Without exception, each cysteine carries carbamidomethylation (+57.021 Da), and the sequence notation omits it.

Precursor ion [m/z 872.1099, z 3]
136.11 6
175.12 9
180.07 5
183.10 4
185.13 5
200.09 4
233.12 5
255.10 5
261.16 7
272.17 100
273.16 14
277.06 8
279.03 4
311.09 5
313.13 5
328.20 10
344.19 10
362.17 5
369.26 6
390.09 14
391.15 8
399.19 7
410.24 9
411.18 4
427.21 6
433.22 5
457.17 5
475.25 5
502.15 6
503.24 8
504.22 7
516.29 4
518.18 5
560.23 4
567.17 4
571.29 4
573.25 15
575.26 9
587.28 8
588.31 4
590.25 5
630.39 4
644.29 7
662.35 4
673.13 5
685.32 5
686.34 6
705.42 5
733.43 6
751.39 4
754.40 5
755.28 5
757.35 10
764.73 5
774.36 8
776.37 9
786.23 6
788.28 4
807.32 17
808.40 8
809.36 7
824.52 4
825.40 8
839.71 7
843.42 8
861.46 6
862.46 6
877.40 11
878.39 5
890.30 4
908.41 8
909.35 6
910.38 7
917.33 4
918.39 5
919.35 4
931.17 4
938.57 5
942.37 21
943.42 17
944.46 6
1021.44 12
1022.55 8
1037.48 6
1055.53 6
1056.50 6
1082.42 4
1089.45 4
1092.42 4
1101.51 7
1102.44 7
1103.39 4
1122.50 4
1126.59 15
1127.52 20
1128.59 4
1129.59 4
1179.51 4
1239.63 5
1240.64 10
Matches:
1. QAQVYLASPYTAAASALTGYVTDPR - 99%
Modifications: none
Monoisotopic mass: 2613.3075 Da
Precursor error: +0.1 ppm
Share of listed intensity explained: 38%
Backbone bonds with an ion: 13 of 24
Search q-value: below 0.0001
From protein: Homoaconitate hydratase family protein (Tery_2728, Q111B2)
Position in protein: 412-436
Order not fixed by the main ion series: Q1-A2, L6-A7, P9-A14, S15-A16, G19-Y20, V21-D23
Fragment ions:
| m/z | ion |
|---|---|
| 136.11 | Y immonium |
| 175.12 | y1 |
| 200.09 | b2 |
| 255.10 | y2-NH3 |
| 272.17 | y2 |
| 311.09 | b3-NH3 |
| 328.20 | b3 |
| 410.24 | b4-NH3 |
| 427.21 | b4 |
| 573.25 | b5-NH3 |
| 587.28 | y5 |
| 588.31 | y5+i |
| 590.25 | b5 |
| 685.32 | b6-H2O |
| 686.34 | b6-NH3 |
| 757.35 | b7-NH3 |
| 774.36 | b7 |
| 807.32 | y7 |
| 808.40 | y7+i |
| 843.42 | b8-H2O |
| 861.46 | b8 |
| 877.40 | y17^2 |
| 908.41 | y8 |
| 1021.44 | y9 |
| 1022.55 | y9+i |
| 1179.51 | y11 |

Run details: This one is from Trichodesmium erythraeum IMS101. Experimental condition: strain: IMS101. The protease here was trypsin. Instrument | Orbitrap Fusion. The fragment scans are low resolution (about ±0.5 m/z).